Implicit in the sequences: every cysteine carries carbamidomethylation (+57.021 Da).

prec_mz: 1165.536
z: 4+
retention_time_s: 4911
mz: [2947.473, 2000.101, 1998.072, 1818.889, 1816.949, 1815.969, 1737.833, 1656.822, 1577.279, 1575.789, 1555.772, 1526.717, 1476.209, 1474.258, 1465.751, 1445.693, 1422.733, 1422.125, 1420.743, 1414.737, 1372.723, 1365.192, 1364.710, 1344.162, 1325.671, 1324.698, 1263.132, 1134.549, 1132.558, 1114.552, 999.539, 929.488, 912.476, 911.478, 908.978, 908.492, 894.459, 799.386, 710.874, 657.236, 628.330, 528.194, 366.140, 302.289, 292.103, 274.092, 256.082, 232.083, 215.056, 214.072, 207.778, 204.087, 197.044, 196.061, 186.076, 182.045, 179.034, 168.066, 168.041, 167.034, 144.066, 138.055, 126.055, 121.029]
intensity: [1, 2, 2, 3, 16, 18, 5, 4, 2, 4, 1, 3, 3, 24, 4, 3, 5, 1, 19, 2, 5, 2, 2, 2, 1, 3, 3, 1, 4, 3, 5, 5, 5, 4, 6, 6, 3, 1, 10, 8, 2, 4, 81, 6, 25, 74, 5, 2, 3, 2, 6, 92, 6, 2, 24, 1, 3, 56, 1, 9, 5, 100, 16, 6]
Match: no confident match

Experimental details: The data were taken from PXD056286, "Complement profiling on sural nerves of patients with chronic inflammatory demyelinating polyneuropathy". Taxonomy: Homo sapiens. Recorded for this sample: material: sural nerve. Peptides were produced with trypsin as the protease. MS2 spectra: HCD, acquired on Q Exactive HF.